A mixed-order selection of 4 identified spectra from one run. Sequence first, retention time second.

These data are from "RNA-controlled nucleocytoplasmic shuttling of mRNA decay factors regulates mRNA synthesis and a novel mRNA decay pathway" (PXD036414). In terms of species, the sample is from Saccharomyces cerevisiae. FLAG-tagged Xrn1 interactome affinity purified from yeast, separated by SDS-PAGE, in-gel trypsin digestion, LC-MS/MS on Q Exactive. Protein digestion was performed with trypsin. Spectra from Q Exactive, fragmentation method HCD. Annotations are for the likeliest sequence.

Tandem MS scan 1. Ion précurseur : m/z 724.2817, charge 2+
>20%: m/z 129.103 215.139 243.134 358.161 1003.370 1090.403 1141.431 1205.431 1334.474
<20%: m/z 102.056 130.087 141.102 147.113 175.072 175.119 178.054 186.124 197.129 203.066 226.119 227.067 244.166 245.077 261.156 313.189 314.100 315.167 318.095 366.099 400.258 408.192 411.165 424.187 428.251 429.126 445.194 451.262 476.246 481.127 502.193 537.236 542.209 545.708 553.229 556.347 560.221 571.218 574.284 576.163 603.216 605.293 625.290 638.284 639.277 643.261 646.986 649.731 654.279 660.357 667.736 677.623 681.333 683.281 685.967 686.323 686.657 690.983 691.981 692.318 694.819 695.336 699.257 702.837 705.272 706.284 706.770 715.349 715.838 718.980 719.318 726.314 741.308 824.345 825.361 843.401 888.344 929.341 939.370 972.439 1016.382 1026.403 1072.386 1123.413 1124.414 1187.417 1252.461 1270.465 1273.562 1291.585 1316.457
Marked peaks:
ion	m/z
immonium E	102.056
y1-H2O	129.103
y1-NH3	130.087
y1	147.113
internal DS-CO	175.072
internal DS	203.066
a2	215.139
internal ED-H2O	227.067
b2	243.134
internal ED	245.077
y2	261.156
internal DSD	318.095
b3	358.161
y3	424.187
b4	445.194
y8^2+	502.193
b5-H2O	542.209
y9^2+	545.708
y4	553.229
b5	560.221
y10-CH4SO^2+	571.218
y10^2+	603.216
b6-CH4SO	643.261
y5	654.279
y11^2+	667.736
y6	741.308
y7-CH4SO	824.345
y7	888.344
y8-CH4SO	939.370
y8	1003.370
y9-CH4SO	1026.403
y9-H2O	1072.386
y9	1090.403
b10-CH4SO	1123.413
b10-CH4SO isotope	1124.414
y10-CH4SO	1141.431
b10	1187.417
y10	1205.431
y11-H2O	1316.457
y11	1334.474
Putative peptide: IEDSDM(ox)STEM(diox)NK (90%)
Elution time: 45.2 minutes

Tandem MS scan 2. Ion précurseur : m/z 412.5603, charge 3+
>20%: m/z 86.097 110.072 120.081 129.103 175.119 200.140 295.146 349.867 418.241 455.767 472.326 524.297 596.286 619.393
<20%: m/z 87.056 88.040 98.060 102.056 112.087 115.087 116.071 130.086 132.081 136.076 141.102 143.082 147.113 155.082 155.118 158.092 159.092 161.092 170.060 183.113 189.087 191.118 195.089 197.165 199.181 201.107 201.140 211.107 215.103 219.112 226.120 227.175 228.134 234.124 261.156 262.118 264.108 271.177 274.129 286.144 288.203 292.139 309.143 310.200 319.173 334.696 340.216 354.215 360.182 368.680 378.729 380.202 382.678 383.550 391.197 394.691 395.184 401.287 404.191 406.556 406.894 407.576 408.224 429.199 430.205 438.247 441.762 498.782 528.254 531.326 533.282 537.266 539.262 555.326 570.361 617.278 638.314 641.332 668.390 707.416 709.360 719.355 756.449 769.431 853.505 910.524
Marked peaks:
ion	m/z
immonium L/I	86.097
immonium H	110.072
immonium R-NH3	112.087
immonium F	120.081
y1-NH3	158.092
a2	161.092
y1	175.119
b2	189.087
y2-NH3	271.177
y2	288.203
internal HGP	292.139
b6^2+	309.143
y5^2+	310.200
y9^3+	349.867
y6^2+	378.729
b7^2+	382.678
y10^3+	383.550
y3	401.287
p-H2O^3+	406.556
p-H2O^3+ isotope	406.894
internal HGPH	429.199
y8^2+	455.767
y4	472.326
y9^2+	524.297
b6	617.278
y5	619.393
y6	756.449
y7	853.505
y8	910.524
Putative peptide: STHGPHFALLR (99%)
Elution time: 74.7 minutes

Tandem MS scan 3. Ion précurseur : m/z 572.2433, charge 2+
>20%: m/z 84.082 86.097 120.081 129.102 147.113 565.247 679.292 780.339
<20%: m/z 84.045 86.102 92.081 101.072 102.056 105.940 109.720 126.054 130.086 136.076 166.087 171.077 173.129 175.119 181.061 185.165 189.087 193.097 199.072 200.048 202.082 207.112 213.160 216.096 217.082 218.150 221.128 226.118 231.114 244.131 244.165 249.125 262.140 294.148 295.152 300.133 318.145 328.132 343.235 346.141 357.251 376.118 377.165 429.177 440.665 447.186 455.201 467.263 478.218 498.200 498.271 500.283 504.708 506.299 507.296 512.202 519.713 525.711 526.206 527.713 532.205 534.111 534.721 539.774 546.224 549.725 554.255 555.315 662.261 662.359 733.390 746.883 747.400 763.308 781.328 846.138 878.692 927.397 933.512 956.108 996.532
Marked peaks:
ion	m/z
immonium E-H2O	84.045
immonium K-NH3	84.082
a1	102.056
immonium F	120.081
y1-H2O	129.102
y1-NH3	130.086
y1	147.113
a2	189.087
b2-H2O	199.072
internal NS	202.082
internal TN	216.096
b2	217.082
internal FT-CO	221.128
internal FT-H2O	231.114
y2-H2O	244.131
internal FT	249.125
y2	262.140
b3-H2O	346.141
y3	377.165
b4-H2O	447.186
y8-H2O^2+	455.201
y4	478.218
y5	565.247
y6-NH3	662.261
y6	679.292
y7-NH3	763.308
y7	780.339
y8	927.397
Putative peptide: ESFTNSTN(deam)DK (99%)
Elution time: 52.3 minutes

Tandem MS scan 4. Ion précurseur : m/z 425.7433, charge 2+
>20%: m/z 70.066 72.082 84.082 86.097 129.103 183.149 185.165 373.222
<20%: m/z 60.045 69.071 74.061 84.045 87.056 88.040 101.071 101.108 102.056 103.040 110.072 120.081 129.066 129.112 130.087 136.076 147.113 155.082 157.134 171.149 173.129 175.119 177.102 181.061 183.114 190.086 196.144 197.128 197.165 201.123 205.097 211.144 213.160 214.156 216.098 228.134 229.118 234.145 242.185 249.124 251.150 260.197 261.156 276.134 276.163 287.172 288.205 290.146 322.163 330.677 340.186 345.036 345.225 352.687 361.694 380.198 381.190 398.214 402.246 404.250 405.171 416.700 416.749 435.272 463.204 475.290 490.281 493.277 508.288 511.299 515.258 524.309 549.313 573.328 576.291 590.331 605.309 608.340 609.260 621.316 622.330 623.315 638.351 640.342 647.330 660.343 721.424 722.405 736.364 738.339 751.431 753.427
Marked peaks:
ion	m/z
immonium P	70.066
immonium E-H2O	84.045
immonium K-NH3	84.082
immonium L/I	86.097
immonium N	87.056
immonium K	101.108
immonium E	102.056
immonium H	110.072
y1-H2O	129.103
y1-NH3	130.087
y1	147.113
a2	183.149
b2	211.144
internal IH	251.150
y2	261.156
b3	340.186
b6^2+	352.687
y3-NH3	381.190
y3	398.214
internal IEIH	493.277
y4	511.299
b5	590.331
y5-H2O	622.330
y5-NH3	623.315
y5	640.342
y6	753.427
Putative peptide: PIEIHNK (99%)
Elution time: 68.1 minutes